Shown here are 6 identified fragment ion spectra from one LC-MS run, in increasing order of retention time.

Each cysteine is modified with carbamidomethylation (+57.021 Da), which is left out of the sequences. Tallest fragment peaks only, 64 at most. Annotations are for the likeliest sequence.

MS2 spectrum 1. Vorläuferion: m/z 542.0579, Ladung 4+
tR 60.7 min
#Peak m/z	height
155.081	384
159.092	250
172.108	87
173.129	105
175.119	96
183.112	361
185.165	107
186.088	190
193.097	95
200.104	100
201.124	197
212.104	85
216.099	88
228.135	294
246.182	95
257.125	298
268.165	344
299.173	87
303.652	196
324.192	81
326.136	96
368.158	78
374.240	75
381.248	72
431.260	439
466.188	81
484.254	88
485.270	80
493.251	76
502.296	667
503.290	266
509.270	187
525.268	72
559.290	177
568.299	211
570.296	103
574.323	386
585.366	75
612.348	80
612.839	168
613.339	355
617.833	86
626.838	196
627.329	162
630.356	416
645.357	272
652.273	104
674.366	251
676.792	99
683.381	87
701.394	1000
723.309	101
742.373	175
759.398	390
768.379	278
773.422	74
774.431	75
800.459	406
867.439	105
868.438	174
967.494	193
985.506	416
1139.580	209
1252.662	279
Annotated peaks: y2 +VK = 246.182; y3 +Q = 374.240; y4 +G = 431.260; y5 +A = 502.296; y6 +Q = 630.356; y7 +A = 701.394; y8 +V = 800.459; b8 = 985.506; b8(2+) = 493.251; b10 +PG = 1139.580; b10(2+) = 570.296; b11 +L = 1252.662; b11(2+) = 626.838; b12(2+) +L = 683.381; y5-17 = 485.270; b7-18 = 868.438; b8-18 = 967.494; b8-18(2+) = 484.254; b11-18(2+) = 617.833; b12-18(2+) = 674.366; PG internal = 155.081; AQ-28 internal = 172.108; TV-28 internal = 173.129; TV-18 internal = 183.112; GQ internal = 186.088; AQ internal = 200.104; TV internal = 201.124; VQ internal = 228.135; QAG internal = 257.125; PGL internal = 268.165; VAQ internal = 299.173; PGLL internal = 381.248
Putative peptide: EKYHVQTVPGLLVAQAGQVK [99%]
Modifications: none
Calculated mass: 2164.2004 Da
Source protein: Conjugal transfer protein TraF (traF, A0AAX1K2F8)

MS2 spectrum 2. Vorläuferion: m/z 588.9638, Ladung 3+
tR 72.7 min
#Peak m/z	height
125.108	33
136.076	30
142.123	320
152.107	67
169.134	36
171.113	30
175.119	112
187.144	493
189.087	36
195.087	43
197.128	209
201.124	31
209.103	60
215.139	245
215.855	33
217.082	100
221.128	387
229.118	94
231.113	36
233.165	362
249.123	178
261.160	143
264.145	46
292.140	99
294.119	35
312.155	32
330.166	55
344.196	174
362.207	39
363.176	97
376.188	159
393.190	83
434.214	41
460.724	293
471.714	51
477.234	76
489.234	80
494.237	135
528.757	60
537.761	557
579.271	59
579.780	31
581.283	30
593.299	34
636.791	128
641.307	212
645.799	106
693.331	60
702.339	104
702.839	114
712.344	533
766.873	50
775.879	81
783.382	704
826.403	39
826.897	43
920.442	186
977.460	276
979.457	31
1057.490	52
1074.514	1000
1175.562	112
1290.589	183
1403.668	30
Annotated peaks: y1 +R = 175.119; y3 +SM = 393.190; y4 +T = 494.237; y5 +F = 641.307; y6 +A = 712.344; y7 +A = 783.382; y8 +H = 920.442; y8(2+) = 460.724; y9 +G = 977.460; y9(2+) = 489.234; y10 +P = 1074.514; y10(2+) = 537.761; y11 +T = 1175.562; y12 +D = 1290.589; y12(2+) = 645.799; y13 +L = 1403.668; y13(2+) = 702.339; y14(2+) +F = 775.879; y15(2+) +T = 826.403; b2 +IT = 215.139; b3 +F = 362.207; y5-18(2+) = 312.155; y10-17 = 1057.490; y10-18(2+) = 528.757; y12-18(2+) = 636.791; y13-18(2+) = 693.331; y14-18(2+) = 766.873; b2-18 = 197.128; b3-18 = 344.196; a2 = 187.144; TS internal = 189.087; GH internal = 195.087; LD-28 internal = 201.124; HA internal = 209.103; DT internal = 217.082; TF-28 internal = 221.128; LD internal = 229.118; TF-18 internal = 231.113; FL-28 internal = 233.165; TF internal = 249.123; FL internal = 261.160; PGH internal = 292.140; LDT internal = 330.166; PGHA internal = 363.176; FLD internal = 376.188; PGHAA internal = 434.214; TFLD internal = 477.234; PGHAAF internal = 581.283; y13(2+) isotope = 702.839; y15(2+) isotope = 826.897
Putative peptide: ITFLDTPGHAAFTSMR [99%]
Modifications: none
Calculated mass: 1763.8665 Da
Source protein: Translation initiation factor IF-2 (infB, Q8DVP9)

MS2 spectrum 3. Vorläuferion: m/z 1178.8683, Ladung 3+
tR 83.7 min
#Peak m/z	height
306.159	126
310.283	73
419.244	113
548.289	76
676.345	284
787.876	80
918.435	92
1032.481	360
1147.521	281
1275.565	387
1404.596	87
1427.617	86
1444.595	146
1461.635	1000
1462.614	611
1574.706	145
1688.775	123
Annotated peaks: y2 +MR = 306.159; y3 +L = 419.244; y4 +E = 548.289; y6 +GA = 676.345; y8 +NQ = 918.435; y9 +N = 1032.481; y10 +D = 1147.521; y11 +Q = 1275.565; y12 +E = 1404.596; y13 +G = 1461.635; y14 +I = 1574.706; y14(2+) = 787.876; y15 +N = 1688.775; b13 = 1427.617; y13-17 = 1444.595
Putative peptide: GVSADNYSYDNKLNSAFNIGEQDNNQGAELMR [90%]
Modifications: none
Calculated mass: 3533.5754 Da
Source protein: Regulatory protein MsrR (IGS65_004160, A0AAX1K4H7)

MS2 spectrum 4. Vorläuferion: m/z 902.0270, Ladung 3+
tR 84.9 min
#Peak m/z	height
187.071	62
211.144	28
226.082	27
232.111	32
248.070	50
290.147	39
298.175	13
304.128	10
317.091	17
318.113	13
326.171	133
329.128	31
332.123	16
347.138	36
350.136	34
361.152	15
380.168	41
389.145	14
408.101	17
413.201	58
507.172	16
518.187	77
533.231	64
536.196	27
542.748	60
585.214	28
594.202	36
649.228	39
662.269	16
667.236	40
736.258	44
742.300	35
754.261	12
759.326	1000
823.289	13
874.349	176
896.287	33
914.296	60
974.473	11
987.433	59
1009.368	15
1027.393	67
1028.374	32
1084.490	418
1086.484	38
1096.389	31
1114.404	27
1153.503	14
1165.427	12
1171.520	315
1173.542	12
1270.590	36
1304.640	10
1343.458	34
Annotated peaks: y2 +DR = 290.147; y4 +NE = 533.231; y5 +E = 662.269; y6 +P = 759.326; y6(2+) = 380.168; y7 +D = 874.349; y8 +L = 987.433; y9 +P = 1084.490; y9(2+) = 542.748; y10 +S = 1171.520; y11 +V = 1270.590; b2 +EG = 187.071; b3 +Y = 350.136; b5 +GE = 536.196; b6 +M = 667.236; b7 +S = 754.261; b8 +C = 914.296; b9 +I = 1027.393; b10 +S = 1114.404; y6-17 = 742.300; y10-18 = 1153.503; b3-18 = 332.123; b4-18 = 389.145; b5-18 = 518.187; b6-18 = 649.228; b7-18 = 736.258; b8-18 = 896.287; b9-18 = 1009.368; b10-18 = 1096.389; PL internal = 211.144; SC internal = 248.070; SPL internal = 298.175; GEM internal = 318.113; PLD internal = 326.171; CVS-18 internal = 329.128; CVS internal = 347.138; SCI internal = 361.152; SCC internal = 408.101; SPLD internal = 413.201; SCCV internal = 507.172; PENED internal = 585.214
Putative peptide: EGYGEMSCISCCVSPLDPENEDR [99%]
Modifications: only the fixed ones
Calculated mass: 2703.0557 Da
Source protein: Formate acetyltransferase (pfl, Q59934)

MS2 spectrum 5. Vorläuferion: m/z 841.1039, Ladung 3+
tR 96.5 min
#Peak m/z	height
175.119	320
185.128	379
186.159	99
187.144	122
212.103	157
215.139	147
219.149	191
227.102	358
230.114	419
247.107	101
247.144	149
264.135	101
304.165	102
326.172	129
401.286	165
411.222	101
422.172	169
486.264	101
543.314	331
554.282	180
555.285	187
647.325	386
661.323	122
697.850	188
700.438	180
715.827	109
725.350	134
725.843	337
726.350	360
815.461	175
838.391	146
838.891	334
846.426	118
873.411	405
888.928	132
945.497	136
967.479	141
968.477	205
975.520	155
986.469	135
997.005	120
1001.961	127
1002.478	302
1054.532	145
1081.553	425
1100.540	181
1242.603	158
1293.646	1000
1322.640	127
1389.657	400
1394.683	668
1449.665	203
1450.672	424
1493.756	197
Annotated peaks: y1 +R = 175.119; y3 +IL = 401.286; y6 +ALD = 700.438; y7 +D = 815.461; y9 +HE = 1081.553; y11 +PD = 1293.646; y11(2+) = 647.325; y12 +T = 1394.683; y12(2+) = 697.850; y13 +V = 1493.756; y18(2+) = 997.005; y19(2+) +D = 1054.532; b2 +AI = 185.128
Putative peptide: AITQDGSIEIVTPDHEDALDILR [90%]
Modifications: none
Calculated mass: 2520.2708 Da
Source protein: Threonine--tRNA ligase (thrS, Q8DT12)

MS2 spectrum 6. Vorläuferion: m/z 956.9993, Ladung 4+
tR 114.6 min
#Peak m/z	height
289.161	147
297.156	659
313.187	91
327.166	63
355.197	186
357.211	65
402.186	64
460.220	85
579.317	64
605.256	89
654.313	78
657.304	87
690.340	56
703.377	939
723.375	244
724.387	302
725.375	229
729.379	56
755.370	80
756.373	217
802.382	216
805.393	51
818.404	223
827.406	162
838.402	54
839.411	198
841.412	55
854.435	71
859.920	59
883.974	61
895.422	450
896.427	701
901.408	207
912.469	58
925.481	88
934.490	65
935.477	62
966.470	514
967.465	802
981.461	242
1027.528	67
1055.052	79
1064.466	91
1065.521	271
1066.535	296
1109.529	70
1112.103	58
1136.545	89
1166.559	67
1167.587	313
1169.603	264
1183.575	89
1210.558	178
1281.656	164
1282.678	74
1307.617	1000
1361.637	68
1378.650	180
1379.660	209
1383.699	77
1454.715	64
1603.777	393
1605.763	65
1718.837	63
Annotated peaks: y6 = 703.377; y7 +D = 818.404; y8 +Y = 981.461; y9 +Q = 1109.529; y10 +T = 1210.558; y11 +P = 1307.617; y11(2+) = 654.313; y12 +A = 1378.650; y14 +PQ = 1603.777; y14(2+) = 802.382; y20(2+) = 1065.521; b7 = 827.406; b10 +KDL = 1183.575; b12 +SI = 1383.699; b16(2+) = 883.974; b17(2+) +T = 934.490; b20(2+) +LAG = 1055.052; y3-17 = 355.197; y12-17 = 1361.637; b10-17 = 1166.559; b17-18(2+) = 925.481; b32-17(2+) = 1718.837; PQA internal = 297.156; IAQ internal = 313.187; PTQ internal = 327.166; KDL internal = 357.211; PYAQ internal = 460.220; PTQYD internal = 605.256; y12 isotope = 1379.660
Putative peptide: SYYGKDLKDLSIAQLATLAGIPQAPTQYDPYAQPK [90%]
Modifications: none
Calculated mass: 3823.9673 Da
Source protein: Penicillin-binding protein PBP1A (pbp1a, A0AAX1K0V0)

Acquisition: The sample material stems from Streptococcus mutans serotype C. The sample: material: cytoplasmic membrane; medium: Terleckyj defined medium; genotype: srtA deletion. Cleavage enzyme: trypsin. For these measurements the instrument was Q Exactive HF.